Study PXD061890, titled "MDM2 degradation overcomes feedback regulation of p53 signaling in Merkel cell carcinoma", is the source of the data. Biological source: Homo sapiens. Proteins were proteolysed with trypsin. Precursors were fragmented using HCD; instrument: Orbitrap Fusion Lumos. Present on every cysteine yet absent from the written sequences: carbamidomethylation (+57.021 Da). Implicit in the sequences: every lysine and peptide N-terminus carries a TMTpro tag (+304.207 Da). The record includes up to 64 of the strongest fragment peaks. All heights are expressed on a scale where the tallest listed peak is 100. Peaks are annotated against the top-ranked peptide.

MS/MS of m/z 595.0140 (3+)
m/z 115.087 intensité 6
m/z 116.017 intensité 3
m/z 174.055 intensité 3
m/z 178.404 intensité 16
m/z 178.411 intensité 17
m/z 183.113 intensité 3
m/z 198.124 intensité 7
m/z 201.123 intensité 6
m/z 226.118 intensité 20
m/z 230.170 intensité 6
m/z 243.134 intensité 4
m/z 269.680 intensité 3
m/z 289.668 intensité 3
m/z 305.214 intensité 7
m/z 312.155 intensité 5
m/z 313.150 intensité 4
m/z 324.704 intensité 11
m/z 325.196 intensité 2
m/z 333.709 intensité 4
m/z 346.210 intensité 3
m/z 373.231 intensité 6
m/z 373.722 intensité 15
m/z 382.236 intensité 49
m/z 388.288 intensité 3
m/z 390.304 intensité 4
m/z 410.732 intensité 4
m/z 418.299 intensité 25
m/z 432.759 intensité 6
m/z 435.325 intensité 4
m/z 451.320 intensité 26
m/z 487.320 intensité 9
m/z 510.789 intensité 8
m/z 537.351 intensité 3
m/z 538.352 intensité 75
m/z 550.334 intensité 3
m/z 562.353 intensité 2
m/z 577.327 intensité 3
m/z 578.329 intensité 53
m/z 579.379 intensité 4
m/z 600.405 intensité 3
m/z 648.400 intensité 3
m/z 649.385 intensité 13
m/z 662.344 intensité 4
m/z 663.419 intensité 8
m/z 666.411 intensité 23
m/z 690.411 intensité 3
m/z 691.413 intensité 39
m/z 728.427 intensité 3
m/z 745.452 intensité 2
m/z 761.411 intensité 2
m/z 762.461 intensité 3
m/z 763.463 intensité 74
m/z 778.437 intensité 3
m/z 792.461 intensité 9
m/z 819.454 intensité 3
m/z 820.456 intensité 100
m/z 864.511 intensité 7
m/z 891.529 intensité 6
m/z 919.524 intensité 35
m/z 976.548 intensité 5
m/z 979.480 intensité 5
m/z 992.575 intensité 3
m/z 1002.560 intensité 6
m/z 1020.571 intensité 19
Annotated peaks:
  451.320 y1
  538.352 y2
  269.680 y2++
  666.411 y3
  333.709 y3++
  763.463 y4
  382.236 y4++
  864.511 y5
  432.759 y5++
  418.299 b1
  578.329 b2
  691.413 b3
  820.456 b4
  919.524 b5
  1020.571 b6
  648.400 y3-H2O
  649.385 y3-NH3
  324.704 y3-H2O++
  325.196 y3-NH3++
  745.452 y4-H2O
  373.231 y4-H2O++
  373.722 y4-NH3++
  1002.560 b6-H2O
  390.304 a1
  550.334 a2
  663.419 a3
  792.461 a4
  891.529 a5
  992.575 a6
  183.113 internal VT-H2O
  198.124 internal PQ-CO
  201.123 internal VT
  226.118 internal PQ
  243.134 internal IE
  313.150 internal PQS
  305.214 tag ion
Potential peptides:
1) LCIEVTPQSK	confident
Mods: only the fixed ones
Theoretical neutral mass: 1782.0207 Da
Explained intensity: 83%
Backbone bonds with an ion: 9 of 9
Taxon: Homo sapiens
Stretches of unproven order: none